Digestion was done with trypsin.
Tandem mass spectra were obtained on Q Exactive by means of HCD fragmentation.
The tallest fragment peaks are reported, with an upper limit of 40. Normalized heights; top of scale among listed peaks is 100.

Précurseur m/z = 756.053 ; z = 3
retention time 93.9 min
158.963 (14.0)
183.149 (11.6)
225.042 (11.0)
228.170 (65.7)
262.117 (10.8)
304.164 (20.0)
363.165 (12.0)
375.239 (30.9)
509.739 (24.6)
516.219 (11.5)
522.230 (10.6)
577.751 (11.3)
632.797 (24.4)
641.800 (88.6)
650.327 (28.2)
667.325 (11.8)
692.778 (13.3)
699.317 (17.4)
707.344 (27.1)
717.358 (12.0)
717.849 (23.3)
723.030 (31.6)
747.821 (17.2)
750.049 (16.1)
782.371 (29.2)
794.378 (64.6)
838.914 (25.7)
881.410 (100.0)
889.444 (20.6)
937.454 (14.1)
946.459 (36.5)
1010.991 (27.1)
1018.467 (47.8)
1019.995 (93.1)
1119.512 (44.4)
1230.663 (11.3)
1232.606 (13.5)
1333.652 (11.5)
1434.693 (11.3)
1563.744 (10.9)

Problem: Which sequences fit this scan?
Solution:
  VKFNTLETTLTHSSGPASYGR (0.99)

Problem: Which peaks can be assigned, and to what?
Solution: 881.410 -> y_9 | 1019.995 -> y_19(2+) | 228.170 -> b_2 | 794.378 -> y_8 | 1018.467 -> y_10 | 1119.512 -> y_11 | 946.459 -> y_18(2+) | 723.030 -> y_20(3+) | 375.239 -> b_3 | 782.371 -> y_15(2+) | 650.327 -> y_6 | 1010.991 -> y_19-H2O(2+) | 707.344 -> y_7 | 838.914 -> y_16(2+) | 509.739 -> y_10(2+) | 717.849 -> y_14(2+) | 889.444 -> y_17(2+) | 750.049 -> parent-H2O(3+) | 937.454 -> y_18-H2O(2+) | 1232.606 -> y_12 | 363.165 -> internal FNT | 667.325 -> y_13(2+) | 1333.652 -> y_13 | 1434.693 -> y_14 | 1230.663 -> b_11-H2O | 1563.744 -> y_15 | 262.117 -> internal FN